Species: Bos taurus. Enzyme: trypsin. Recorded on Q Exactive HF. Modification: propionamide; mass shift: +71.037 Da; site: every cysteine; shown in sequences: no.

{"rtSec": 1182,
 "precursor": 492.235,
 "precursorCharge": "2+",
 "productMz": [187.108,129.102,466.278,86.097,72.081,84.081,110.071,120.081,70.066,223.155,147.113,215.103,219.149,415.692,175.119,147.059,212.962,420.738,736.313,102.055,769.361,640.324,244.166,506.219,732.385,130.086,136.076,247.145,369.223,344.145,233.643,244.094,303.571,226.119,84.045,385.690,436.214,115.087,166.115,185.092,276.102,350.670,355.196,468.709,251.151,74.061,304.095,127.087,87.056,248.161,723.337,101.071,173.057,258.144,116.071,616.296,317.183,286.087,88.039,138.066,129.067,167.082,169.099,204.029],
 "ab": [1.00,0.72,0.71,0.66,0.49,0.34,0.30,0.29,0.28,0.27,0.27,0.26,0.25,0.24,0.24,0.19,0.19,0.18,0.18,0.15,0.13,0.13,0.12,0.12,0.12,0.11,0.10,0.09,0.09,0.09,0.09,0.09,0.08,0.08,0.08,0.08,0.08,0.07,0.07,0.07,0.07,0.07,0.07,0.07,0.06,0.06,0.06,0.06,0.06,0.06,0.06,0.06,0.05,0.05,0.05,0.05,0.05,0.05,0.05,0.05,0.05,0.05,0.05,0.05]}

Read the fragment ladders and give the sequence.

For precursor m/z 492.235 and charge 2+: neutral mass 982.455 Da.

y ions, from the C-terminus, starting at water plus a proton (19.018):
y1 175.119: +156.101 = R
y3 369.223: +194.104 = perhaps P + P
y4 466.278: +97.055 = P
y5 640.324: +174.046 = C(+71.04)
y6 769.361: +129.037 = E
From the final y ion to the full peptide (MH+): 214.10 = perhaps D + V (order unknown)

Series: b; read from: N-terminus; start: a proton (1.007):
b2 215.103: +214.096 = perhaps D + V (order unknown)
b3 344.145: +129.042 = E

Result: [214.096 Da]ECP[194.104 Da]R, incomplete where a mass is shown.

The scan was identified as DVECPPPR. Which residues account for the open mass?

DV accounts for the 214.096 gap (calc. 214.095).
PP accounts for the 194.104 gap (calc. 194.106).
Whole peptide: calculated 982.454 Da, measured 982.455.

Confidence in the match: near certain
Identified fragments:
70.07  immonium P
72.08  immonium V
84.05  immonium E-H2O
88.04  a1
102.06  immonium E
175.12  y1
187.11  a2
215.10  b2
233.64  y4++
344.15  b3
369.22  y3
466.28  y4
640.32  y5
769.36  y6